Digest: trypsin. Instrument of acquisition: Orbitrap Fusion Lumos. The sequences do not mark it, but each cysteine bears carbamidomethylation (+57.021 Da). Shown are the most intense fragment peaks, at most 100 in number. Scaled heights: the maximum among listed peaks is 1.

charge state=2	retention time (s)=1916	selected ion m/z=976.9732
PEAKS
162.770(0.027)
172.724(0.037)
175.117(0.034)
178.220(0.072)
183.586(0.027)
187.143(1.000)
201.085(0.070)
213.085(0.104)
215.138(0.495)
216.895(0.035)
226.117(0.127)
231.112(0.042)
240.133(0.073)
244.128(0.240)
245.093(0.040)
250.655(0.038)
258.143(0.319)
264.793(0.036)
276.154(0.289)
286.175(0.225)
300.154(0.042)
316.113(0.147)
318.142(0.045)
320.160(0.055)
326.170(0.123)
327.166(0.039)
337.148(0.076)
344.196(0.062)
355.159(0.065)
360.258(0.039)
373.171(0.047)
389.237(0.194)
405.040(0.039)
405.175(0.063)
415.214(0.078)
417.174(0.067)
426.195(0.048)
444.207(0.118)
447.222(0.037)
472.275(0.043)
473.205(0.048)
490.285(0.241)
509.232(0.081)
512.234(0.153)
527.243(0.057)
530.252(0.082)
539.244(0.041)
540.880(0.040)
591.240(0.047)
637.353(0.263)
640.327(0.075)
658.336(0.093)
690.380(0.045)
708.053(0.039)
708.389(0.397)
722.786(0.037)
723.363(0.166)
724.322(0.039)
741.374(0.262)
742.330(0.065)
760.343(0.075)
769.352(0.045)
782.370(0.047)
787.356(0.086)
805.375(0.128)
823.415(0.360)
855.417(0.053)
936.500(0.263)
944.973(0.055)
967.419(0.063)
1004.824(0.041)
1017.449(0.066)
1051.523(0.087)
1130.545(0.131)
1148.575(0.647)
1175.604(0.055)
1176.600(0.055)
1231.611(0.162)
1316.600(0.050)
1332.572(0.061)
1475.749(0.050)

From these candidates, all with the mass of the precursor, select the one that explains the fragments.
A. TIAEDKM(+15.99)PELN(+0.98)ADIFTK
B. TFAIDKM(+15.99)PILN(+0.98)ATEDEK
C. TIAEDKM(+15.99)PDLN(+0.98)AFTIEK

Answer: C

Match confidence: firm
Assigned peaks:
187.143	a2
201.085	internal AE
213.085	internal PD
215.138	b2
244.128	internal DK
245.093	internal M(+15.99)P
258.143	y2-H2O
276.154	y2
286.175	b3
300.154	internal LN(+0.98)A
316.113	internal AED
320.160	internal AFT
326.170	internal PDL
355.159	internal EDK-H2O
373.171	internal EDK
389.237	y3
415.214	b4
444.207	internal AEDK
447.222	internal LN(+0.98)AF
472.275	y4-H2O
473.205	internal M(+15.99)PDL
490.285	y4
509.232	b9 2+
512.234	b5-H2O
637.353	y5
640.327	b6-H2O
658.336	b6
690.380	y6-H2O
708.389	y6
741.374	b7-CH4SO
787.356	b7-H2O
805.375	b7
823.415	y7
936.500	y8
944.973	precursor-CH4SO 2+
1017.449	b9
1051.523	y9
1130.545	b10
1148.575	y10
1231.611	y11-CH4SO
1316.600	b12